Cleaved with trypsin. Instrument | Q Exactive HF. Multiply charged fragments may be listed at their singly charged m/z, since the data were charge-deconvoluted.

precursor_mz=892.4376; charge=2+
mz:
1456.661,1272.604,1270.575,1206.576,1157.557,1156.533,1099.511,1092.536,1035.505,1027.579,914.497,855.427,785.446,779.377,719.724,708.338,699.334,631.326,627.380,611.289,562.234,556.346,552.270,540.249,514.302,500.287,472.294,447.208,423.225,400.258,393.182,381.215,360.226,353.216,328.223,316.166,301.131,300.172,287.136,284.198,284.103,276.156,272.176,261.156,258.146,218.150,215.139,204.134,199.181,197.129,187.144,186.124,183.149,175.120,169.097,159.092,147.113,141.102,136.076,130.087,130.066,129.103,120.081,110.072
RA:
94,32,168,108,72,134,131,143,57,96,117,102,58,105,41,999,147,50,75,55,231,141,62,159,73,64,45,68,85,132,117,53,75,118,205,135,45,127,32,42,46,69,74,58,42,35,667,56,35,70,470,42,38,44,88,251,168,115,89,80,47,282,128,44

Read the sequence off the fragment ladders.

Precursor: m/z 892.4376; charge: 2+; neutral mass: 1782.861 Da.

y fragments, read from the C-terminus, starting with one water and one proton (19.018):
y1 147.113: +128.095 = K
y2 276.156: +129.043 = E
y3 423.225: +147.069 = F
y4 552.270: +129.045 = E
y5 699.334: +147.064 = F
y 855.427: +156.093 = a gap that could be R, or G + V
y 1099.511: +244.084 = a gap that could be D + E, or M(+15.99) + P
y 1156.533: +57.022 = G
y 1270.575: +114.042 = N
y 1456.661: +186.086 = W
Last y ion to whole peptide (MH+): 327.21 = a gap, left open

The b ladder begins at 1.007 (a proton) and is read from the N-terminus:
b2 215.139: +214.132 = a gap that could be L/I + T
b3 328.223: +113.084 = L/I
b4 514.302: +186.079 = W

What the steps support is <214.132>LWNG<244.084><156.093>FEFEK; they leave the rest open. Leu and Ile weigh the same, so both are written L.

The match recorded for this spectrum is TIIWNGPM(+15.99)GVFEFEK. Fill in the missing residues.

- TI: calculated 214.132, observed 214.132
- PM(+15.99): calculated 244.088, observed 244.084
- GV: calculated 156.090, observed 156.093
The whole peptide comes to 1782.865 Da, against 1782.861 measured.

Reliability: 0.99
Identified fragments: 120.081 = imm F, 129.103 = y1-H2O, 130.087 = y1-NH3, 147.113 = y1, 159.092 = imm W, 187.144 = a2, 197.129 = b2-H2O, 215.139 = b2, 258.146 = y2-H2O, 272.176 = int(IW-CO), 276.156 = y2, 300.172 = int(IW), 301.131 = int(WN), 328.223 = b3, 423.225 = y3, 514.302 = b4, 552.270 = y4, 699.334 = y5, 855.427 = y7, 1092.536 = y10-CH4SO, 1099.511 = y9, 1156.533 = y10, 1206.576 = y11-CH4SO, 1270.575 = y11, 1456.661 = y12